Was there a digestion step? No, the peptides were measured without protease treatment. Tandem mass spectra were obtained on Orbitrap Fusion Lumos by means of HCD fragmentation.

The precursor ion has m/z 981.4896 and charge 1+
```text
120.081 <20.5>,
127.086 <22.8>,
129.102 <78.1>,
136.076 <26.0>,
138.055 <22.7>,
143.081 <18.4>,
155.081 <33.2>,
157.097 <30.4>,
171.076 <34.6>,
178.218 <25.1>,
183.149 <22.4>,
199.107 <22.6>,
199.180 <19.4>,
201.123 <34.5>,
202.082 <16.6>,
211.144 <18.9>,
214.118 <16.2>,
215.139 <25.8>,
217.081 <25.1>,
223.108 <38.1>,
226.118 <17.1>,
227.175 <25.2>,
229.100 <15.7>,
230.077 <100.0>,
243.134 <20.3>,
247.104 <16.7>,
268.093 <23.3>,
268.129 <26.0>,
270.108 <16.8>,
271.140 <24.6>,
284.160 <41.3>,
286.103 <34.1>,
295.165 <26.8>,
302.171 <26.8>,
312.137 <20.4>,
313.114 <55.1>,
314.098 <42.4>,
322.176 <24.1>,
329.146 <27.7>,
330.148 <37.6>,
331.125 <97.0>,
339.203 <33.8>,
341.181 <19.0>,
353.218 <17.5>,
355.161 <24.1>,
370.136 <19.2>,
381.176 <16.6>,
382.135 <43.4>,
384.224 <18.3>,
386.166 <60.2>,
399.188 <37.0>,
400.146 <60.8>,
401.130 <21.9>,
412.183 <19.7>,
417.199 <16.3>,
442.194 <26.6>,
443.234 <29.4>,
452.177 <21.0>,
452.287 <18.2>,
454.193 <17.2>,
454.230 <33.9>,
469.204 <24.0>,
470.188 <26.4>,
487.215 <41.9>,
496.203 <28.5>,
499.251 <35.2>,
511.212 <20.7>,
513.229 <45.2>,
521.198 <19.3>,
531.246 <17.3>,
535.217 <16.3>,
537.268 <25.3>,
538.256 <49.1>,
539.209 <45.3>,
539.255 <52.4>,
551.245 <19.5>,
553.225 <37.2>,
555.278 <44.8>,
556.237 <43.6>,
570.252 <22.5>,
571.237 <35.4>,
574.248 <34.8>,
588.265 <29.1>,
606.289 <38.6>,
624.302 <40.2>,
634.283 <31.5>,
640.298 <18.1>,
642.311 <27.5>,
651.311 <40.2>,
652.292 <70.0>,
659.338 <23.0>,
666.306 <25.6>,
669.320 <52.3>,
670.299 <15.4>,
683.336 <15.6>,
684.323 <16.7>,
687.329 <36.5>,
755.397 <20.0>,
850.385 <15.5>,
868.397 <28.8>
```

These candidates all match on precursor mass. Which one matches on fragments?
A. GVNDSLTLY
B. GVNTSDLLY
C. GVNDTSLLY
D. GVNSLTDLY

Answer: C, GVNDTSLLY.

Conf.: 0.99
Annotated peaks: y2 295.165, b2 157.097, b3 271.140, b4 386.166, b5 487.215, b6 574.248, b7 687.329, b5-H2O 469.204, b5-NH3 470.188, b6-H2O 556.237, b7-H2O 669.320, b7-NH3 670.299, a2 129.102, a7 659.338, Y immonium 136.076